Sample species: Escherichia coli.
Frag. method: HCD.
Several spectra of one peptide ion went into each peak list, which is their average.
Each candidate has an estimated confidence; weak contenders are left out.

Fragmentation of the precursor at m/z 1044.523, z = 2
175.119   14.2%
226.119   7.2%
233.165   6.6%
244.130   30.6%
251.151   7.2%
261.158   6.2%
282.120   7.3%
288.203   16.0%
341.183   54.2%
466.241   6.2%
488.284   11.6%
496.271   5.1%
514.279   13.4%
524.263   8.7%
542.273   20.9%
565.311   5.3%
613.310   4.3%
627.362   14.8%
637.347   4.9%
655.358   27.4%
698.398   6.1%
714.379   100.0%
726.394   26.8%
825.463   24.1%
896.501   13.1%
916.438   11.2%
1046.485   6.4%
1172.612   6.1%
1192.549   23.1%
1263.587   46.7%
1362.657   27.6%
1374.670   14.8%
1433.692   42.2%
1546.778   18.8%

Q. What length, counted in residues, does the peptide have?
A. Length: 19 residues.

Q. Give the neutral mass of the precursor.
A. It comes to 2087.031 Da, via (m/z − 1.00728) × 2.

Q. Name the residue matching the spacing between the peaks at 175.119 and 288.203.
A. The residue mass of leucine or isoleucine (L/I) is 113.084, which matches the gap of 113.084.

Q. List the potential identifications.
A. FIGSHLAVAFESDPEAEIR
Estimated probability: 99%

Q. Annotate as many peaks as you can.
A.
- 714.379: y6
- 1263.587: y11
- 1433.692: y13
- 1362.657: y12
- 655.358: b6
- 726.394: b7
- 825.463: b8
- 1192.549: y10
- 542.273: b5
- 1546.778: y14
- 288.203: y2
- 627.362: a6
- 1374.670: b13
- 175.119: y1
- 514.279: a5
- 896.501: b9
- 488.284: y4
- 916.438: y8
- 524.263: b5-H2O
- 282.120: int(GSH)
- 251.151: int(HL)
- 233.165: a2
- 261.158: b2
- 698.398: a7
- 1172.612: b11
- 637.347: b6-H2O

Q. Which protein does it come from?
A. Chromosome partition protein MukB (mukB, P22523), residues 821 to 839.

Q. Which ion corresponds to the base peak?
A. m/z 714.379 corresponds to y6, i.e. the last 6 residues (PEAEIR), charge 1+.

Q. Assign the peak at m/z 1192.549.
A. m/z 1192.549, ion y10, the last 10 residues (FESDPEAEIR), charge 1+.

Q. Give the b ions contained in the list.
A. b2, b5, b6, b7, b8, b9, b11 and b13.